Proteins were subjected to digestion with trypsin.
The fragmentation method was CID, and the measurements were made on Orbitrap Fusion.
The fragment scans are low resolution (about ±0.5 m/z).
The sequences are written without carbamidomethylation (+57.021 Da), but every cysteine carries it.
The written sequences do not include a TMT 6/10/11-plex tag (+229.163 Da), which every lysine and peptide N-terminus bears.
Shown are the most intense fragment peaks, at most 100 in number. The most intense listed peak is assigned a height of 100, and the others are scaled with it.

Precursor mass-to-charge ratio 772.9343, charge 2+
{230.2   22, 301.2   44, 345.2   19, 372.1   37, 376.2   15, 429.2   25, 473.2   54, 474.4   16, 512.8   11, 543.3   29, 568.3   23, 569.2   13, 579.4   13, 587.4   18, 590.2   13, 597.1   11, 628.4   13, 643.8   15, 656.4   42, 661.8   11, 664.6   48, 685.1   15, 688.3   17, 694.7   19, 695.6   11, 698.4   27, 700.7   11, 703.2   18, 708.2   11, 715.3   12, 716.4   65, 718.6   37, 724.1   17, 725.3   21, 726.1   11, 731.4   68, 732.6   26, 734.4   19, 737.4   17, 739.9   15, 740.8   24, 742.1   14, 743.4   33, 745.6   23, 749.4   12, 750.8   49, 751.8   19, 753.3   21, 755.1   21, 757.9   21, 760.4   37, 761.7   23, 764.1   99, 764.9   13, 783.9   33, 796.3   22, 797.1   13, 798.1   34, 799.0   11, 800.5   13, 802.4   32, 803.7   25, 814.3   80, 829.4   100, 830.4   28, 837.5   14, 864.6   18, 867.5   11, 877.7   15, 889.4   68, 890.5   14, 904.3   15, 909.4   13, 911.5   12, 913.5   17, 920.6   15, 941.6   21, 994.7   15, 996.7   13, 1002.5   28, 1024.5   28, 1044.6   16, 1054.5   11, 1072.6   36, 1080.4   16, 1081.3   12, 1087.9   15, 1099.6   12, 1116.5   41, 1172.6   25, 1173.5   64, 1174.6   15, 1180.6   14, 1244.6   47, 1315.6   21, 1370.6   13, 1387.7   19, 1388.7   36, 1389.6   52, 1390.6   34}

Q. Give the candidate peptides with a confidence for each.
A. AQNLSAPITSASR
Assignment confidence: 99%

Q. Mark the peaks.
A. {"p-H2O 2+": 764.1, "b6": 814.3, "y7": 731.4, "y9": 889.4, "y12": 1244.6, "b1": 301.2, "b4": 656.4, "y11": 1116.5, "b5": 743.4, "y8": 802.4, "b3": 543.3, "y10": 1002.5, "b8": 1024.5, "b2": 429.2, "b6-H2O": 796.3, "b5-H2O": 725.3, "y9 isotope": 890.5, "a4": 628.4, "y11-NH3": 1099.6, "b7": 911.5, "a5": 715.3, "b5-H2O isotope": 726.1}

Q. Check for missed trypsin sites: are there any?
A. None present.